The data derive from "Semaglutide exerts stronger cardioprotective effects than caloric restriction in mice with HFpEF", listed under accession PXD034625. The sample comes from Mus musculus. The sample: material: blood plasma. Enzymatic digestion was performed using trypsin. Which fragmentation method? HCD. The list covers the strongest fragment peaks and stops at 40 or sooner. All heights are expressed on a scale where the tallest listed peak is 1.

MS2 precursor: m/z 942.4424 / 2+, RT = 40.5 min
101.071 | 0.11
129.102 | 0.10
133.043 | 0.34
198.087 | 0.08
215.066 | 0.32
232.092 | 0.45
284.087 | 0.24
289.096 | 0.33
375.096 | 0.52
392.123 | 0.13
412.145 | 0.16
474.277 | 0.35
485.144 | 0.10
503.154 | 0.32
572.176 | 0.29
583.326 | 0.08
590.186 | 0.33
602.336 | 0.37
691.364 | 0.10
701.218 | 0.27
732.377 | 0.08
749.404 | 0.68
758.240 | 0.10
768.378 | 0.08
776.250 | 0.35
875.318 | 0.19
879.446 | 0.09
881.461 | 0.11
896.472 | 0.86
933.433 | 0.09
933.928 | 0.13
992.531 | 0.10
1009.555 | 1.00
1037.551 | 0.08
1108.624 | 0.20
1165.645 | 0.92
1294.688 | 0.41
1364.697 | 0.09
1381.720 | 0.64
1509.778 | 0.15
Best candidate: [+27.9949]-GEC[+57.0215]QSEGVLFFQGNRK (prob. 0.90)
Modifications: formylation on the N-terminus and carbamidomethylation on C3
Elemental formula: C80H122N24O27S
Error: +3.7 ppm
Intensity explained: 88%
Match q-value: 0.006
Annotation:
mz,ion
101.07,imm Q
129.10,y1-18
133.04,imm C(cam)
215.07,b2
289.10,internal C[+57.0215]Q
375.10,b3
474.28,y4
485.14,b4-18
503.15,b4
572.18,b5-18
583.33,y10(2+)
590.19,b5
602.34,y5
691.36,y12(2+)
701.22,b6-18
732.38,y6-17
749.40,y6
758.24,b7-18
776.25,b7
875.32,b8
879.45,y7-17
896.47,y7
933.43,p-18(2+)
933.93,p-17(2+)
992.53,y8-17
1009.56,y8
1108.62,y9
1165.65,y10
1294.69,y11
1364.70,y12-17
1381.72,y12
1509.78,y13